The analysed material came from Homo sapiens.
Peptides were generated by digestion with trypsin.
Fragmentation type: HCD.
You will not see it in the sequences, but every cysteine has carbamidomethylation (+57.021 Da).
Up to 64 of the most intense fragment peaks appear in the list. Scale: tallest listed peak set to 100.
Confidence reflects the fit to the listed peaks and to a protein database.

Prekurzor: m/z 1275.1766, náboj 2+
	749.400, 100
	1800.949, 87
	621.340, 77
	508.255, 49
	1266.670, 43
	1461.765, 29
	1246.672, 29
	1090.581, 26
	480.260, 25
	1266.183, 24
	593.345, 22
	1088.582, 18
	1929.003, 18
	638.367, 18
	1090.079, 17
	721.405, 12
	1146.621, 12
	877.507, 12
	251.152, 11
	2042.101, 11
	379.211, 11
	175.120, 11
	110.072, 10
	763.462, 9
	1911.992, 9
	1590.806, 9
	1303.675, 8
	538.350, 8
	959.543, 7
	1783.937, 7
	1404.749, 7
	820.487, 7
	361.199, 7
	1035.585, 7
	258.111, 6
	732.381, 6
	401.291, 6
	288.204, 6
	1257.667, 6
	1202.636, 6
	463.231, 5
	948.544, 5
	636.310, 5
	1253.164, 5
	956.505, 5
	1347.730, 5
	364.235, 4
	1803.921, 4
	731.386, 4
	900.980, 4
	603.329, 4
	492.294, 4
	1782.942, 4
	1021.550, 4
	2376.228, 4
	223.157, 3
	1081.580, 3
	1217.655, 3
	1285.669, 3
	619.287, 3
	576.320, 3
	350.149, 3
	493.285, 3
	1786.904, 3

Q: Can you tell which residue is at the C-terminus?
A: R, that is, arginine.

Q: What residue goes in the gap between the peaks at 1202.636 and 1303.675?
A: The gap equals 101.039 and corresponds to threonine (T), which has a residue mass of 101.048.

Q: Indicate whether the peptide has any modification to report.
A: Negative.

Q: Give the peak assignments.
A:
- 175.120: y1
- 288.204: y2
- 401.291: y3
- 538.350: y4
- 763.462: y7
- 820.487: y8
- 877.507: y9
- 948.544: y10
- 1035.585: y11
- 1246.672: y13
- 1347.730: y14
- 1404.749: y15
- 1461.765: y16
- 731.386: y16^2
- 1590.806: y17
- 1800.949: y19
- 900.980: y19^2
- 1929.003: y20
- 2042.101: y21
- 1021.550: y21^2
- 1090.079: y22^2
- 1146.621: y23^2
- 258.111: b3
- 508.255: b5
- 621.340: b6
- 749.400: b7
- 959.543: b9
- 1088.582: b10
- 1202.636: b12
- 1303.675: b13
- 1782.942: y19-H2O
- 1783.937: y19-NH3
- 1911.992: y20-NH3
- 603.329: b6-H2O
- 1285.669: b13-H2O
- 480.260: a5
- 593.345: a6
- 721.405: a7
- 1266.670: prec-NH3^2
- 223.157: int LH-CO
- 251.152: int LH
- 364.235: int LHL
- 379.211: int HLQ
- 492.294: int LHLQ
- 110.072: immonium H
- 1090.581: y22^2 13C

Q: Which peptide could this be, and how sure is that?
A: GAELHLQPLEGGTPNSAGGPGAHILR
Posterior probability: 0.99
Next best: none in contention

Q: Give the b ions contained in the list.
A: b3, b5, b6, b7, b9, b10, b12 and b13.

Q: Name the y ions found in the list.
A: y1, y2, y3, y4, y7, y8, y9, y10, y11, y13, y14, y15, y16, y17, y19, y20, y21, y22 and y23.

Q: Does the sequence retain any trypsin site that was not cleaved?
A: No.

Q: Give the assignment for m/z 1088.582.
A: It is b10 at m/z 1088.582: the first 10 residues (GAELHLQPLE), charge 1+.